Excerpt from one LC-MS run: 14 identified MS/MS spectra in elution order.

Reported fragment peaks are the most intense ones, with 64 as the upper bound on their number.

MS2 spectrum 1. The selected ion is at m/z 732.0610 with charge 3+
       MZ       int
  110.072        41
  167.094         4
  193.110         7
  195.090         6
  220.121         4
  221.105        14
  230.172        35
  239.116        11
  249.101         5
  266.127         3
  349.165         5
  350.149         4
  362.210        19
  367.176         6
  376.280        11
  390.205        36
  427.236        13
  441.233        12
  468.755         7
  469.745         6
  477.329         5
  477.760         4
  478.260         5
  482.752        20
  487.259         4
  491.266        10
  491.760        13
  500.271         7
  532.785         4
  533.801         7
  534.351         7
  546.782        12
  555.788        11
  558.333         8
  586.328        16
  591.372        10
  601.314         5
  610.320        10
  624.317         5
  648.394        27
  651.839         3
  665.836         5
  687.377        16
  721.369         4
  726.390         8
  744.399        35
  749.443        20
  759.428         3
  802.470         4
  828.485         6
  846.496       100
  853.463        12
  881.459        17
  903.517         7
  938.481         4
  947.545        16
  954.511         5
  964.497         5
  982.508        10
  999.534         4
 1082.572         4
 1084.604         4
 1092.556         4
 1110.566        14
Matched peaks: 110.072 is immonium H, 167.094 is internal GH-CO, 195.090 is internal GH, 221.105 is internal HT-H2O, 230.172 is whole tag, 239.116 is internal HT, 266.127 is internal QH, 349.165 is internal HTQ-H2O, 362.210 is a1, 367.176 is internal HTQ, 376.280 is y1, 390.205 is b1, 441.233 is b6++, 477.329 is y2, 482.752 is b7-H2O++, 487.259 is b2, 491.760 is b7++, 533.801 is y9-H2O++, 534.351 is y3, 546.782 is b8-H2O++, 555.788 is b8++, 558.333 is a3, 586.328 is b3, 591.372 is y4, 624.317 is b9++, 648.394 is y5, 665.836 is b10-H2O++, 687.377 is b4, 726.390 is prec-NH3+++, 744.399 is b5, 749.443 is y6, 828.485 is y7-H2O, 846.496 is y7, 853.463 is a6, 881.459 is b6, 947.545 is y8, 954.511 is a7, 964.497 is b7-H2O, 982.508 is b7, 1082.572 is a8, 1084.604 is y9, 1092.556 is b8-H2O, 1110.566 is b8
Match: (tmt)-C(cam)PVTGHTQHTPTGGGTK(tmt)
Confidence in the match: firm
Elemental formula: C87[13C]8H154N26[15N]2O29S
Measured neutral mass: 2193.161 Da

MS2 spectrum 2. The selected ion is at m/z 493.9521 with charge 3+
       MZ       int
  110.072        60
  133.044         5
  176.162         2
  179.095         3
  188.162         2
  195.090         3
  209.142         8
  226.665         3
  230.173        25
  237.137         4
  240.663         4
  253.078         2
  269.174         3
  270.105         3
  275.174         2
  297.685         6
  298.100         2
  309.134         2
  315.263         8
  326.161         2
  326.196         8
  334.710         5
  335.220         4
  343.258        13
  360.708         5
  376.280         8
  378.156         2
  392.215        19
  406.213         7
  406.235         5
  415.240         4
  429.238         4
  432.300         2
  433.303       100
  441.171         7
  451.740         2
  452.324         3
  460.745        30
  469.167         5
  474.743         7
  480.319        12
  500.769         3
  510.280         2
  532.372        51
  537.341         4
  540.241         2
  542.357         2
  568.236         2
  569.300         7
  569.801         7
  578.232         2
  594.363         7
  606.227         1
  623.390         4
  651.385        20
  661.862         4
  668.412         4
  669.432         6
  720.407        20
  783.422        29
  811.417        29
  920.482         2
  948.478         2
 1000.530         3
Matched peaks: 110.072 is immonium H, 133.044 is immonium C(cam), 195.090 is internal HG, 209.142 is internal HV-CO, 230.173 is whole tag, 237.137 is internal HV, 240.663 is b2++, 269.174 is b3++, 270.105 is internal C(cam)H-CO, 297.685 is b4++, 298.100 is internal C(cam)H, 309.134 is internal HGGG, 315.263 is a1, 326.196 is b5++, 335.220 is y4++, 343.258 is b1, 376.280 is y1, 406.213 is b6++, 415.240 is y5++, 433.303 is y2, 452.324 is a2, 474.743 is b7++, 480.319 is b2, 500.769 is y8++, 532.372 is y3, 537.341 is b3, 569.300 is y9++, 569.801 is y9++ isotope, 594.363 is b4, 623.390 is a5, 651.385 is b5, 669.432 is y4, 783.422 is a6, 811.417 is b6, 920.482 is a7, 948.478 is b7, 1000.530 is y8
Match: (tmt)-IHGGGC(cam)HVGK(tmt)
Confidence in the match: firm
Elemental formula: C58[13C]8H108N18[15N]2O16S
Measured neutral mass: 1478.834 Da

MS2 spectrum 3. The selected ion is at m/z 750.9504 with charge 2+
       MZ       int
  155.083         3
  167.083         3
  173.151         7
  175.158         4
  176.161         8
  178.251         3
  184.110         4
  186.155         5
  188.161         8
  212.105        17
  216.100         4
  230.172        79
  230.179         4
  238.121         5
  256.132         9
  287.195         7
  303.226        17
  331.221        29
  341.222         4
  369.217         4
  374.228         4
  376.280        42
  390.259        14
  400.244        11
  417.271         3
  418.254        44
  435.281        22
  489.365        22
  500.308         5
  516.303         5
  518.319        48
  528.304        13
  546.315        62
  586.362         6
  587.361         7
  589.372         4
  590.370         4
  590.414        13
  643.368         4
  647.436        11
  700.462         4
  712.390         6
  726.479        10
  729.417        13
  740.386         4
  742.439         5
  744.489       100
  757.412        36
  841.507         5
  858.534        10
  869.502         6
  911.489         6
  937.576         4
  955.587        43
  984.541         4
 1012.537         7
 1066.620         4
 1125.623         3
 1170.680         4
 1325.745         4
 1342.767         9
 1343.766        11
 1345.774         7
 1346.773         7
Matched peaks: 155.083 is internal PG, 184.110 is internal PN-CO, 212.105 is internal PN, 216.100 is internal SQ, 230.172 is whole tag, 238.121 is internal PGT-H2O, 256.132 is internal PGT, 303.226 is a1, 331.221 is b1, 369.217 is internal PGTL, 376.280 is y1, 390.259 is a2, 400.244 is b2-H2O, 418.254 is b2, 489.365 is y2, 518.319 is a3, 528.304 is b3-H2O, 546.315 is b3, 590.414 is y3, 643.368 is b4, 647.436 is y4, 726.479 is y5-H2O, 729.417 is a5, 740.386 is b5-NH3, 742.439 is prec-NH3++, 744.489 is y5, 757.412 is b5, 841.507 is y6-NH3, 858.534 is y6, 911.489 is b7, 937.576 is y7-H2O, 955.587 is y7, 984.541 is a8, 1012.537 is b8, 1066.620 is y8-NH3, 1125.623 is b9, 1170.680 is y9
Match: (tmt)-TSQPNPGTLK(tmt)
Confidence in the match: firm
Elemental formula: C60[13C]8H115N15[15N]2O20
Measured neutral mass: 1499.886 Da

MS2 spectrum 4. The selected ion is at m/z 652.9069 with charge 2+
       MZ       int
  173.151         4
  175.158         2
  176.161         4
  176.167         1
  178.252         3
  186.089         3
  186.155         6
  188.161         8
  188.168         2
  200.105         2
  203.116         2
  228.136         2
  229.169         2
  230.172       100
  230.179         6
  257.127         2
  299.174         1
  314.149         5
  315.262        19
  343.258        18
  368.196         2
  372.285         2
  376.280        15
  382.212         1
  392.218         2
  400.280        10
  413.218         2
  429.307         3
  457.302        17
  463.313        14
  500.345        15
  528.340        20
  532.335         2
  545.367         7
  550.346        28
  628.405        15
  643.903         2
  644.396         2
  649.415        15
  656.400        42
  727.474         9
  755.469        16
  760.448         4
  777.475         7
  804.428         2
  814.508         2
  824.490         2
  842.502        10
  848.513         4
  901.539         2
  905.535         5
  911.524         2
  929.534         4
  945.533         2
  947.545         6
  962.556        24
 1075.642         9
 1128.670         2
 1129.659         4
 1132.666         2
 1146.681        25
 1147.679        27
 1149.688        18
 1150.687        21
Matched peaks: 186.089 is internal GGA, 200.105 is internal AQ, 228.136 is internal QV, 230.172 is whole tag, 257.127 is internal GAQ, 299.174 is internal AQV, 314.149 is internal GGAQ, 315.262 is a1, 343.258 is b1, 372.285 is a2, 376.280 is y1, 400.280 is b2, 429.307 is a3, 457.302 is b3, 463.313 is y2, 500.345 is a4, 528.340 is b4, 532.335 is y3-H2O, 550.346 is y3, 628.405 is a5, 643.903 is prec-H2O++, 644.396 is prec-NH3++, 649.415 is y4, 656.400 is b5, 727.474 is a6, 755.469 is b6, 760.448 is y5-NH3, 777.475 is y5, 814.508 is a7, 824.490 is b7-H2O, 842.502 is b7, 848.513 is y6, 901.539 is a8, 905.535 is y7, 911.524 is b8-H2O, 929.534 is b8, 945.533 is y8-NH3, 962.556 is y8
Match: (tmt)-LGGAQVSSK(tmt)
Confidence in the match: firm
Elemental formula: C51[13C]8H103N13[15N]2O17
Measured neutral mass: 1303.799 Da

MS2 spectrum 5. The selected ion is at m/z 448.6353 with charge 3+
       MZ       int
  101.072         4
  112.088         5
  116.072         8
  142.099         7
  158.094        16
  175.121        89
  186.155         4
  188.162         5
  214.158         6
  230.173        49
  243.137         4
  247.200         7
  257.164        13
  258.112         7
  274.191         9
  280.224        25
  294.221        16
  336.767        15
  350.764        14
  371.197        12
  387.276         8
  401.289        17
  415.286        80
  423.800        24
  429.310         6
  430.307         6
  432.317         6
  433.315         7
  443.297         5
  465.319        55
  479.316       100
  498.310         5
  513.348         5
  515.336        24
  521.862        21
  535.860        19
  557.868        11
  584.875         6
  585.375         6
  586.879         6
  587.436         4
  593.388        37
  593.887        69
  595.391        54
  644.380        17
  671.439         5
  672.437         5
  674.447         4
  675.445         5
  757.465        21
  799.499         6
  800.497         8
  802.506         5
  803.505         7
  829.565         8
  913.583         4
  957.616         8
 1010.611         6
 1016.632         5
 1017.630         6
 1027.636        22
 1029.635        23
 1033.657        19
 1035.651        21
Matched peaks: 101.072 is immonium Q, 112.088 is immonium R-NH3, 158.094 is y1-NH3, 175.121 is y1, 230.173 is whole tag, 243.137 is internal IE, 257.164 is y2-NH3, 258.112 is internal EQ, 274.191 is y2, 294.221 is b1++, 350.764 is b2++, 371.197 is internal IEQ, 387.276 is y3, 415.286 is b3++, 479.316 is b4++, 498.310 is y4-NH3, 515.336 is y4, 535.860 is b5++, 587.436 is b1, 644.380 is y5, 757.465 is y6, 829.565 is b3, 957.616 is b4
Match: (tmt)-K(tmt)IEQIVR
Confidence in the match: firm
Elemental formula: C55[13C]8H112N14[15N]2O15
Measured neutral mass: 1342.884 Da

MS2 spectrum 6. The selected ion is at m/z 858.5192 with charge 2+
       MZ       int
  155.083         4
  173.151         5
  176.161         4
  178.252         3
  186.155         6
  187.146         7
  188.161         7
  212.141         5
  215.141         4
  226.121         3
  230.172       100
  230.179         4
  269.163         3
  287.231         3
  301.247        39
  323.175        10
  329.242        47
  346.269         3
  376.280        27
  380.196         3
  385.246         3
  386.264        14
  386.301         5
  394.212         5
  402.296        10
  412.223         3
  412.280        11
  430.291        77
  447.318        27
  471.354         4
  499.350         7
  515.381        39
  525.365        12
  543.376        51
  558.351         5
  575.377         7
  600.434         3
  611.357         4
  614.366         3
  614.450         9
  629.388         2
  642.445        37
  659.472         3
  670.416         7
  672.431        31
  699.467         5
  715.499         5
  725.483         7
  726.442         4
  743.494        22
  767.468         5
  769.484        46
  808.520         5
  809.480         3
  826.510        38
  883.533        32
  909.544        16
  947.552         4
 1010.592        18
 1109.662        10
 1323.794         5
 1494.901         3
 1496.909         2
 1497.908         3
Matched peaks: 155.083 is internal GP, 187.146 is internal TI-CO, 215.141 is internal TI, 226.121 is internal PQ, 230.172 is whole tag, 301.247 is a1, 323.175 is internal PPQ, 329.242 is b1, 376.280 is y1, 380.196 is internal GPPQ, 394.212 is internal PPQA, 402.296 is a2, 412.280 is b2-H2O, 430.291 is b2, 447.318 is y2, 515.381 is a3, 525.365 is b3-H2O, 543.376 is b3, 558.351 is y3-NH3, 575.377 is y3, 614.450 is a4, 642.445 is b4, 672.431 is y4, 715.499 is a5, 725.483 is b5-H2O, 743.494 is b5, 769.484 is y5, 809.480 is y6-NH3, 826.510 is y6, 909.544 is y7-CH4SO, 947.552 is b7, 1010.592 is y8-CH4SO, 1109.662 is y9-CH4SO, 1323.794 is y11-CH4SO
Match: (tmt)-VTIVTM(ox)GPPQAK(tmt)
Confidence in the match: firm
Elemental formula: C71[13C]8H136N16[15N]2O21S
Measured neutral mass: 1715.024 Da

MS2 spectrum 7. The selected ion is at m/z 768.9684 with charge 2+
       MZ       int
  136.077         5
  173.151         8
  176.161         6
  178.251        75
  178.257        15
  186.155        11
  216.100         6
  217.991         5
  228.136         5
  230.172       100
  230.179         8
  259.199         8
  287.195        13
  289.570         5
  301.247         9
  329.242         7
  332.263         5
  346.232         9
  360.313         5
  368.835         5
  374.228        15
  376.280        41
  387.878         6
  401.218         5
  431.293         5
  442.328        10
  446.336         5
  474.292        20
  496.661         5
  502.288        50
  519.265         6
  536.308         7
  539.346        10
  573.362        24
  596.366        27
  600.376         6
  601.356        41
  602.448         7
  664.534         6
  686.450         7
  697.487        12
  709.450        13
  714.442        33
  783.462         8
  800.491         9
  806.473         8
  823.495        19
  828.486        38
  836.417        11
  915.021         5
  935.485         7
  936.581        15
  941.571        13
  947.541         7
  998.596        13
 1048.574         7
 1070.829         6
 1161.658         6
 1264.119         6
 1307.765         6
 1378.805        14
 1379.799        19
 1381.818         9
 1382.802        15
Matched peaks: 136.077 is immonium Y, 216.100 is internal SQ, 228.136 is internal QV, 230.172 is whole tag, 259.199 is a1, 287.195 is b1, 346.232 is a2, 374.228 is b2, 376.280 is y1, 474.292 is a3, 502.288 is b3, 539.346 is y2, 573.362 is a4, 596.366 is y3, 601.356 is b4, 686.450 is a5, 709.450 is y4, 714.442 is b5, 800.491 is a6, 806.473 is y5-NH3, 823.495 is y5, 828.486 is b6, 936.581 is y6, 941.571 is b7, 998.596 is b8, 1161.658 is b9
Match: (tmt)-GSQVLNLGYK(tmt)
Confidence in the match: firm
Elemental formula: C64[13C]8H119N15[15N]2O19
Measured neutral mass: 1535.922 Da

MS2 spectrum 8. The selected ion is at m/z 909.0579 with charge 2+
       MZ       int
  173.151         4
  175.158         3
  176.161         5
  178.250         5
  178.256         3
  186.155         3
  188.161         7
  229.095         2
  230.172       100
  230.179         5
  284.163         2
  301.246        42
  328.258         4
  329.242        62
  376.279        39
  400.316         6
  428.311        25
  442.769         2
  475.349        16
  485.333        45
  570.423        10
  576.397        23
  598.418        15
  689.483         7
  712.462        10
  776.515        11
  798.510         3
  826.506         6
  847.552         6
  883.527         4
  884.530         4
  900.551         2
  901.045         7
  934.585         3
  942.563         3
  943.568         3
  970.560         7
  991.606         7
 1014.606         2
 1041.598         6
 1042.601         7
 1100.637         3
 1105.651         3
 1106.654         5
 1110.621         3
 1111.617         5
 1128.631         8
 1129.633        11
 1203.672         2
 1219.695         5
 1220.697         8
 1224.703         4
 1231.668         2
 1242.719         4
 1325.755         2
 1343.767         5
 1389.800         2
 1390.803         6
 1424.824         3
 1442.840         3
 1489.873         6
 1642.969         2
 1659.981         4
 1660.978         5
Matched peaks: 229.095 is internal NN, 230.172 is whole tag, 301.246 is a1, 329.242 is b1, 376.279 is y1, 400.316 is a2, 428.311 is b2, 475.349 is y2, 485.333 is b3, 570.423 is a4, 576.397 is y3, 598.418 is b4, 689.483 is y4, 712.462 is b5, 776.515 is y5, 798.510 is a6, 826.506 is b6, 847.552 is y6, 883.527 is b7, 884.530 is b7 isotope, 900.551 is prec-NH3++, 934.585 is y7, 942.563 is a8, 943.568 is a8 isotope, 970.560 is b8, 991.606 is y8, 1041.598 is b9, 1042.601 is b9 isotope, 1100.637 is a10, 1105.651 is y9, 1110.621 is b10-H2O, 1128.631 is b10, 1219.695 is y10, 1389.800 is y12
Match: (tmt)-VVGINNGSASITVK(tmt)
Confidence in the match: firm
Elemental formula: C74[13C]8H143N19[15N]2O24
Measured neutral mass: 1816.101 Da

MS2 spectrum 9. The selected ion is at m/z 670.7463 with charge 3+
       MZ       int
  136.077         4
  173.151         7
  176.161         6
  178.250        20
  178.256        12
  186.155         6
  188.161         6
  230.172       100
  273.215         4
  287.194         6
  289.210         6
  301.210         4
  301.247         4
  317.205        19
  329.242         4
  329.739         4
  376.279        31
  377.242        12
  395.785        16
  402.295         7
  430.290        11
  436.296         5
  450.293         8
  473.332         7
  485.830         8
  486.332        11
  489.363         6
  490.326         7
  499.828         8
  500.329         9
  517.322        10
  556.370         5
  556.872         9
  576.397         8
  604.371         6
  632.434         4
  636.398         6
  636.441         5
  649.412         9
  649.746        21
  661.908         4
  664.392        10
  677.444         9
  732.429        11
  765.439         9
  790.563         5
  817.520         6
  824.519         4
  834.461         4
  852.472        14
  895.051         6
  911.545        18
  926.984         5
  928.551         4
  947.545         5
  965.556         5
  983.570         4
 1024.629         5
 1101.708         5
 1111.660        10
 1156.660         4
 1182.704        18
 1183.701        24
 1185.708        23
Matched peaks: 230.172 is whole tag, 376.279 is y1, 377.242 is b1, 395.785 is y3++, 490.326 is b2, 604.371 is b3, 649.412 is prec-CH4SO+++, 649.746 is prec-CH4SO+++ isotope, 732.429 is b4, 790.563 is y3, 928.551 is b6-CH4SO, 1101.708 is y6-CH4SO, 1156.660 is b8-CH4SO
Match: (tmt)-FINQIM(ox)LDGK(tmt)K(tmt)
Confidence in the match: good
Elemental formula: C83[13C]12H159N18[15N]3O23S
Measured neutral mass: 2009.217 Da

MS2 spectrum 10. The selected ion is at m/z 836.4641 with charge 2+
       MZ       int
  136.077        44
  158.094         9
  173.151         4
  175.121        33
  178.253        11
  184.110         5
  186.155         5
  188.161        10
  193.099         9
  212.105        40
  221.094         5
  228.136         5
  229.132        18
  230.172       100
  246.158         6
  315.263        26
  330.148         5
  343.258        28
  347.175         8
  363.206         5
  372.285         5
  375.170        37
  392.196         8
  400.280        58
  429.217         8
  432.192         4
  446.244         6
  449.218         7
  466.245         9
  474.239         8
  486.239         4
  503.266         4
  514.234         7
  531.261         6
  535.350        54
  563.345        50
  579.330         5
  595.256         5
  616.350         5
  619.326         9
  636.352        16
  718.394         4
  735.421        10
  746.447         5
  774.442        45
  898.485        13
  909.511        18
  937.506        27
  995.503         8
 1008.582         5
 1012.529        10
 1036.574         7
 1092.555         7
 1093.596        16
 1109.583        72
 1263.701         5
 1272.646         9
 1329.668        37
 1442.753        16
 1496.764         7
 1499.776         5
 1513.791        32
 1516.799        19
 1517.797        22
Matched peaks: 136.077 is immonium Y, 158.094 is y1-NH3, 175.121 is y1, 184.110 is internal PN-CO, 193.099 is internal GY-CO, 212.105 is internal PN, 221.094 is internal GY, 228.136 is internal GLG, 229.132 is y2-NH3, 230.172 is whole tag, 246.158 is y2, 315.263 is a1, 343.258 is b1, 372.285 is a2, 375.170 is internal YPN, 392.196 is y3-NH3, 400.280 is b2, 432.192 is internal GYPN, 449.218 is y4-NH3, 466.245 is y4, 474.239 is internal PNYV, 531.261 is internal PNYVG, 535.350 is a3, 563.345 is b3, 579.330 is y5, 619.326 is y6-NH3, 636.352 is y6, 718.394 is y7-NH3, 735.421 is y7, 746.447 is a5, 774.442 is b5, 898.485 is y8, 909.511 is a6, 937.506 is b6, 995.503 is y9-NH3, 1008.582 is a7, 1012.529 is y9, 1036.574 is b7, 1092.555 is y10-NH3, 1093.596 is b8, 1109.583 is y10, 1263.701 is b10, 1272.646 is y11, 1329.668 is y12
Match: (tmt)-LGYPNYVGLGYAR
Confidence in the match: firm
Elemental formula: C76[13C]4H119N18[15N]O20
Measured neutral mass: 1670.914 Da

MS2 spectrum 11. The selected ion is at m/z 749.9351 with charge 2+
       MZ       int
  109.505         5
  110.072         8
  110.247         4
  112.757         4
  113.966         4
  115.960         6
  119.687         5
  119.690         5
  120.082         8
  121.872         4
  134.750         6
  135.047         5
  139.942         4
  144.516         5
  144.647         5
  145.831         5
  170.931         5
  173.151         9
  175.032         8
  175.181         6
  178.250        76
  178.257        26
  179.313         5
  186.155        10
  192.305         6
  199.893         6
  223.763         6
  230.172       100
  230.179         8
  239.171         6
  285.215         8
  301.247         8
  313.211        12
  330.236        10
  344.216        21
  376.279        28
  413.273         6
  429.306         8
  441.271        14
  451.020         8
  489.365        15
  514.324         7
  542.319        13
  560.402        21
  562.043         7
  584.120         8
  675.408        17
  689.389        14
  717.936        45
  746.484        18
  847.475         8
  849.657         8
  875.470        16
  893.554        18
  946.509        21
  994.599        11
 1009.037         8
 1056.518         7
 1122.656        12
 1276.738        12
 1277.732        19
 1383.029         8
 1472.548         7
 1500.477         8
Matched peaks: 120.082 is immonium F, 230.172 is whole tag, 376.279 is y1, 441.271 is b2-CH4SO, 489.365 is y2, 542.319 is b3-CH4SO, 560.402 is y3, 689.389 is b4-CH4SO, 717.936 is prec-CH4SO++, 746.484 is y4, 875.470 is b5-CH4SO, 893.554 is y5, 946.509 is b6-CH4SO, 994.599 is y6, 1122.656 is y7
Match: (tmt)-M(ox)QTFWALK(tmt)
Confidence in the match: firm
Elemental formula: C65[13C]8H113N13[15N]2O16S
Measured neutral mass: 1497.856 Da

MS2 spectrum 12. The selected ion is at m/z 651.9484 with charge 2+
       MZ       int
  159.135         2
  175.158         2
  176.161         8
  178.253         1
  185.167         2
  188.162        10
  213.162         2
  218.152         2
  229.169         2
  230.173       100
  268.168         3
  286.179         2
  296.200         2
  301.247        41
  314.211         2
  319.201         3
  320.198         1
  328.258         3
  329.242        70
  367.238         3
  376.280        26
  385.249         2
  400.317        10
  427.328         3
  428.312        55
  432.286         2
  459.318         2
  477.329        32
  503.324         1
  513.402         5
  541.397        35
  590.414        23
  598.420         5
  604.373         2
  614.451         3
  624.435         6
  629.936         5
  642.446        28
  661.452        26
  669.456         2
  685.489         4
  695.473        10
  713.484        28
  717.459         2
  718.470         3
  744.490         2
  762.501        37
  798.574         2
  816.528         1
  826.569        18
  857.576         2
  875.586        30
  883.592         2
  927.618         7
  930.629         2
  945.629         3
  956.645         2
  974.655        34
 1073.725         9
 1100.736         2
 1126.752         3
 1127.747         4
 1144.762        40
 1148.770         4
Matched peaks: 185.167 is internal VL-CO, 213.162 is internal VL, 230.173 is whole tag, 268.168 is internal LTA-H2O, 286.179 is internal LTA, 296.200 is internal VLT-H2O, 301.247 is a1, 314.211 is internal VLT, 329.242 is b1, 376.280 is y1, 385.249 is internal VLTA, 400.317 is a2, 428.312 is b2, 459.318 is y2-H2O, 477.329 is y2, 513.402 is a3, 541.397 is b3, 590.414 is y3, 614.451 is a4, 624.435 is b4-H2O, 642.446 is b4, 661.452 is y4, 685.489 is a5, 695.473 is b5-H2O, 713.484 is b5, 744.490 is y5-H2O, 762.501 is y5, 798.574 is a6, 826.569 is b6, 857.576 is y6-H2O, 875.586 is y6, 927.618 is b7, 956.645 is y7-H2O, 974.655 is y7
Match: (tmt)-VVLTALTK(tmt)
Confidence in the match: firm
Elemental formula: C55[13C]8H113N11[15N]2O15
Measured neutral mass: 1301.882 Da

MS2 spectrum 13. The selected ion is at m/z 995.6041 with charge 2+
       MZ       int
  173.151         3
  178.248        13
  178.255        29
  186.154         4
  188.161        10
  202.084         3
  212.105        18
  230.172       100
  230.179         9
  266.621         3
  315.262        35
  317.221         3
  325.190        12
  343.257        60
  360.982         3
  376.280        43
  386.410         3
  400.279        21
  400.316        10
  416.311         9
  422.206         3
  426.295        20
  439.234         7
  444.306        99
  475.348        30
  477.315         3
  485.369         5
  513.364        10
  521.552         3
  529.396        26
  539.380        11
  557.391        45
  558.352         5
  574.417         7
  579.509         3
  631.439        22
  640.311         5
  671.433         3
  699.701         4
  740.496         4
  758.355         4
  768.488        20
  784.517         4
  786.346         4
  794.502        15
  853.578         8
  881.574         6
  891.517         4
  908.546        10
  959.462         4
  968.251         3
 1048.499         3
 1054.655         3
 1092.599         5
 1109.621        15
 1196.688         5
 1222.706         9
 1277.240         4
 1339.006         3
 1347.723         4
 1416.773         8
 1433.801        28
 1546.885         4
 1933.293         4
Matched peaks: 202.084 is internal NS, 212.105 is internal PN, 230.172 is whole tag, 315.262 is a1, 325.190 is internal LPN, 343.257 is b1, 376.280 is y1, 416.311 is a2, 426.295 is b2-H2O, 439.234 is internal PNLN, 444.306 is b2, 475.348 is y2, 529.396 is a3, 539.380 is b3-H2O, 557.391 is b3, 574.417 is y3, 631.439 is y4, 640.311 is internal PNLNSN, 740.496 is a5, 768.488 is b5, 794.502 is y5, 853.578 is a6, 881.574 is b6, 891.517 is y6-NH3, 908.546 is y6, 1092.599 is y8-NH3, 1109.621 is y8, 1196.688 is b9, 1222.706 is y9, 1416.773 is b11, 1433.801 is y11, 1546.885 is y12
Match: (tmt)-ITLPNLNSNYGVVK(tmt)
Confidence in the match: firm
Elemental formula: C85[13C]8H154N20[15N]2O25
Measured neutral mass: 1989.194 Da

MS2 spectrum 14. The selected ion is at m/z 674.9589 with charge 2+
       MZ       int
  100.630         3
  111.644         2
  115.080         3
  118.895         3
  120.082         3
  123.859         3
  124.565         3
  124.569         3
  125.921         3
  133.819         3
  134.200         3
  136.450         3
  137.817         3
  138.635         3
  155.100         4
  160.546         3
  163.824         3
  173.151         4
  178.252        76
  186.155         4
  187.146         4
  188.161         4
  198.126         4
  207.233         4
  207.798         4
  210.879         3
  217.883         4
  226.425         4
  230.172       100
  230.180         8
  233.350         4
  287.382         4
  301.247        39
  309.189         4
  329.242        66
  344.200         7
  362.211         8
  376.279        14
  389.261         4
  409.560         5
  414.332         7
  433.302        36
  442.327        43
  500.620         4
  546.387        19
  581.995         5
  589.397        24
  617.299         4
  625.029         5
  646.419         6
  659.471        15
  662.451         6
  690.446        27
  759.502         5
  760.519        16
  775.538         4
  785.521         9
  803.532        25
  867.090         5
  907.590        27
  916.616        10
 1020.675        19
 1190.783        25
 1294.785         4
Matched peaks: 120.082 is immonium F, 230.172 is whole tag, 301.247 is a1, 329.242 is b1, 344.200 is internal IFT-H2O, 362.211 is internal IFT, 376.279 is y1, 414.332 is a2, 433.302 is y2, 442.327 is b2, 546.387 is y3, 589.397 is b3, 659.471 is y4, 662.451 is a4, 690.446 is b4, 760.519 is y5, 775.538 is a5, 785.521 is b5-H2O, 803.532 is b5, 907.590 is y6, 916.616 is b6, 1020.675 is y7
Match: (tmt)-VIFTLIGK(tmt)
Confidence in the match: firm
Elemental formula: C60[13C]8H115N11[15N]2O14
Measured neutral mass: 1347.903 Da

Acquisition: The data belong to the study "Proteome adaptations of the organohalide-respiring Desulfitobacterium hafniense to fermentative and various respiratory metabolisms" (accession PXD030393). Sampled organism(s): Desulfitobacterium hafniense DCB-2. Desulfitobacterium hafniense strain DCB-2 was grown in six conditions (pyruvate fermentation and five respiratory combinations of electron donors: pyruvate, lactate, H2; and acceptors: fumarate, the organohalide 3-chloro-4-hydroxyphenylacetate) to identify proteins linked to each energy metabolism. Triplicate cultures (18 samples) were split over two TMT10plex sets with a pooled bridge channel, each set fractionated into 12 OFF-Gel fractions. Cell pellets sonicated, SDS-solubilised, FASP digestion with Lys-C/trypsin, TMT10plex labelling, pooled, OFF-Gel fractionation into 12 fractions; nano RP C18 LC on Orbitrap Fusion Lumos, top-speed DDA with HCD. Recorded for this sample: strain: DCB-2; material: cells; extract: OFF-Gel peptide fraction; fraction: 12. Digestion enzyme: trypsin. Fragmentation was carried out by HCD, with Orbitrap Fusion Lumos as the instrument.